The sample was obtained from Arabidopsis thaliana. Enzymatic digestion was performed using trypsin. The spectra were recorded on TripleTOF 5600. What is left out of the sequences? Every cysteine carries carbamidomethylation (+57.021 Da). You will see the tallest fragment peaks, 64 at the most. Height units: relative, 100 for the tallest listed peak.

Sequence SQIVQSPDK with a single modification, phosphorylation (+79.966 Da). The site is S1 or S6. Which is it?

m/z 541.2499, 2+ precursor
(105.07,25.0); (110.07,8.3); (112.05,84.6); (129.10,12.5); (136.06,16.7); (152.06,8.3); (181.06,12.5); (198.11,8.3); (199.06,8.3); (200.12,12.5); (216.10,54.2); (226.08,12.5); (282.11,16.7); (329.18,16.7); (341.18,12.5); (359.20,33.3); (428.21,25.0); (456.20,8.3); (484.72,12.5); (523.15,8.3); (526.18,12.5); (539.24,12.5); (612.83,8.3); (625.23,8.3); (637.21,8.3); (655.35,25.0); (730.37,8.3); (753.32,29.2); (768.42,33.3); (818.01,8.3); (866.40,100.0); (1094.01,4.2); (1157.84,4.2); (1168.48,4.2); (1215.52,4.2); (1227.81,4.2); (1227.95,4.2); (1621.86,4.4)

Localization to S6 is in line with b2 at 216.10, y6 at 753.32 and y7 at 866.40; localization to S1 is not. S6 carries the modification: SQIVQS[Phospho]PDK.

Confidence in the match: very high
Matched peaks: y3 359.20; y4 526.18; y6 753.32; y7 866.40; b2 216.10; b3 329.18; y3-H2O 341.18; y4-H3PO4 428.21; y5-NH3 637.21; y6-H3PO4 655.35; y7-H3PO4 768.42